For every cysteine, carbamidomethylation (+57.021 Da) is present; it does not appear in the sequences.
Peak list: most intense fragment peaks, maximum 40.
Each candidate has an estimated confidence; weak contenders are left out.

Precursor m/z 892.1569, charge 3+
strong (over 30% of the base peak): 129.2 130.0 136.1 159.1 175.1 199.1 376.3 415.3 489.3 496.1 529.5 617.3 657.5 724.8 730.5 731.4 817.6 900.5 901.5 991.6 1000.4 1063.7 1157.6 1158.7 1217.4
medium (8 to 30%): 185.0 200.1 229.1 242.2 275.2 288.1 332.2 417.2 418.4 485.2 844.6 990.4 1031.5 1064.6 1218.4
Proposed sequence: KLTADFPTIALVNSVNPYRIEGQK (prob. 90%)
Chemical formula: C121H196N32O36 | Theoretical neutral mass: 2673.4490 Da | Mass error: -0.0 ppm | Matched intensity: 36% | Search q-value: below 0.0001 | Source protein: Threonine synthase (thrC, A0R220) | Residues: 151-174 | Taxon: Mycolicibacterium smegmatis | Measured neutral mass: 2673.449 Da | Stretches of unproven order: K1-L2, T3-F6, P7-I9, A10-N16, P17-Y18, I20-E21, Q23-K24
Assigned peaks:
ion	m/z
y2+	275.2
y3+	332.2
y5++	288.1
y6+	730.5
y8+	990.4
y15++	844.6
y18++	1000.4
y22++	1217.4
b2+	242.2
y1-H2O+	129.2
b9-H2O++	485.2
imm. Y	136.1
y6+ isotope	731.4

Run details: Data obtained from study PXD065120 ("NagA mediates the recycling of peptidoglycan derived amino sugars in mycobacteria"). The sample originates from Mycolicibacterium smegmatis. The digesting enzyme was trypsin. The peptides were measured on Orbitrap Fusion. Fragment masses are of low resolution, good to about 0.5 m/z.